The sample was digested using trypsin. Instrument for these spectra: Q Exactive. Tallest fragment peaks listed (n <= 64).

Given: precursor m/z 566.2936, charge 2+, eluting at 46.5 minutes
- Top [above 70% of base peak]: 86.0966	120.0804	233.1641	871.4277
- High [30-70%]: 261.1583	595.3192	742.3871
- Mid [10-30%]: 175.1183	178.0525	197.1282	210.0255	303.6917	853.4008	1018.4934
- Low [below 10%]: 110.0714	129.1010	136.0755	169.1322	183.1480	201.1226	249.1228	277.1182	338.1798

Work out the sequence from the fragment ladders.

The 2+ precursor at m/z 566.2936 corresponds to a neutral mass of 1130.573 Da.

With water plus a proton (19.018) as the starting point, the y ladder from the C-terminus reads:
y1 175.1183: +156.1005 = R
y2 338.1798: +163.0615 = Y
y? 595.3192: +257.1394 = possibly E + K, or R + T (order not shown)
y? 742.3871: +147.0679 = F
y? 871.4277: +129.0406 = E
y? 1018.4934: +147.0657 = F
Subtracting the last y ion from MH+: 113.09 = L/I

These steps get as far as LFEF[257.1394 Da]YR, leaving the gaps open. L is written for L/I.

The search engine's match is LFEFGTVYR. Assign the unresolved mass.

GTV accounts for the 257.1394 gap (calc. 257.138).
Total: 1130.576 Da calculated, 1130.573 Da from the precursor.

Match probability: 99%
Peak assignments: 175.1183 = y1 | 338.1798 = y2 | 595.3192 = y5 | 742.3871 = y6 | 871.4277 = y7 | 1018.4934 = y8 | 261.1583 = b2 | 233.1641 = a2 | 201.1226 = internal-TV | 249.1228 = internal-FE-CO | 277.1182 = internal-FE | 86.0966 = immonium L/I | 120.0804 = immonium F | 136.0755 = immonium Y